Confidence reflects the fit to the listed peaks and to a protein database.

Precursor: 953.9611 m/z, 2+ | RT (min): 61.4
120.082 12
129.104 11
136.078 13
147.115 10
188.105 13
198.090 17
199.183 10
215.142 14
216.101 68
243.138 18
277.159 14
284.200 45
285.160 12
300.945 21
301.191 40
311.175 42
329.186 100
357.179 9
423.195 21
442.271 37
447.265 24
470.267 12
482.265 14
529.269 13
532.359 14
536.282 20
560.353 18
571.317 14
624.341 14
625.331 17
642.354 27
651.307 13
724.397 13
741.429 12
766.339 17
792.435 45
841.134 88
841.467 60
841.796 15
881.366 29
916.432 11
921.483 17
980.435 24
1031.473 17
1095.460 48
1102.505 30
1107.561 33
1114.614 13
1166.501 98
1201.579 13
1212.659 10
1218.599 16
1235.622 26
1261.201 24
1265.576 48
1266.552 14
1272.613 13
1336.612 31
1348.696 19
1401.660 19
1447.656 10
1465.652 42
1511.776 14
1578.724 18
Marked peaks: 147.115 y1, 423.195 y3, 536.282 y4, 651.307 y5, 766.339 y6, 881.366 y7, 980.435 y8, 1095.460 y9, 1166.501 y10, 1265.576 y11, 1336.612 y12, 1465.652 y13, 1578.724 y14, 216.101 b2, 329.186 b3, 442.271 b4, 571.317 b5, 642.354 b6, 741.429 b7, 129.104 y1-18, 916.432 y8-64, 1102.505 y10-64, 1201.579 y11-64, 1272.613 y12-64, 1401.660 y13-64, 1447.656 y13-18, 198.090 b2-18, 311.175 b3-18, 624.341 b6-18, 625.331 b6-17, 724.397 b7-17, 188.105 a2, 301.191 a3, 215.142 int TL, 243.138 int IE, 357.179 int AVAD
Match: NTLIEAVADVDDDLM(ox)EK
Estimated probability: 0.99
Mods: oxidation on M15 | Chemical formula: C79H131N19O33S | Monoisotopic mass: 1905.8877 Da | Error: +10.4 ppm | Cleavages seen: 14 of 16 | Residues whose order the peaks leave open: N1-T2, M15-E16
Apparently also in the isolation window: LGILYIQWEPNVTYAK, 2+, precursor 954.53. Ions: 284.200 b3, 482.265 y4, 560.353 b5, 792.435 y7, 921.483 y8, 1107.561 y9, 1235.622 y10, 1511.776 y12

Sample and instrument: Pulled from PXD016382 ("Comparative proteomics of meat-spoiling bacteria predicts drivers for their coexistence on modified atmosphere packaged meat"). Sample conditions: material: bacterial cells; medium: meat simulation medium; time: exponential growth phase. Cleaved with trypsin. The peptide ions were fragmented by HCD; the mass spectrometer was Q Exactive HF-X.